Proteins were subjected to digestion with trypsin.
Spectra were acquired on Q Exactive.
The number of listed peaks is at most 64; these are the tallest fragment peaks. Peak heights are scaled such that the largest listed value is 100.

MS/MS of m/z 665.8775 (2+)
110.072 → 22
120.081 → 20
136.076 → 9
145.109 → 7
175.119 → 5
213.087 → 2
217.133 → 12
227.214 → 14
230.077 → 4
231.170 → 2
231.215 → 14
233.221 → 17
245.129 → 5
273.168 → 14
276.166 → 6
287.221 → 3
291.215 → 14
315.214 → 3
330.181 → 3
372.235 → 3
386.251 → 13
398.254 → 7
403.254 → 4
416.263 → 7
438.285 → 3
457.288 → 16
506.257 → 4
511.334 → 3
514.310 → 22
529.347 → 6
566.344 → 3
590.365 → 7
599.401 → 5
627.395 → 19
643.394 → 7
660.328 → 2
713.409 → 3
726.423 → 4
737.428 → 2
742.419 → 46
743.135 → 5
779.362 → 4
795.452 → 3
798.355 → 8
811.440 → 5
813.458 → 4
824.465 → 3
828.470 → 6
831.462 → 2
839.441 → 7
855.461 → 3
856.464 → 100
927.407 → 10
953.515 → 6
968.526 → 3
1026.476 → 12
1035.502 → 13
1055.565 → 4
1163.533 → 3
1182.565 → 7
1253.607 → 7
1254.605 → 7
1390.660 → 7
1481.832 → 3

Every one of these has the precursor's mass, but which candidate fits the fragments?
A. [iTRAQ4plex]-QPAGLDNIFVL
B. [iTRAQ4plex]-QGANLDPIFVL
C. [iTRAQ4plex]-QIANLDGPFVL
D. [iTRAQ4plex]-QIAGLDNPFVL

The answer is D, [iTRAQ4plex]-QIAGLDNPFVL.

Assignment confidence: 99%
Annotated peaks: 120.081 Imm-F, 145.109 tag ion, 217.133 PF-CO internal, 230.077 DN internal, 231.170 y2+, 245.129 PF internal, 273.168 b1+, 386.251 b2+, 457.288 b3+, 514.310 b4+, 599.401 a5+, 627.395 b5+, 742.419 b6+, 828.470 a7+, 839.441 b7-NH3+, 856.464 b7+, 953.515 b8+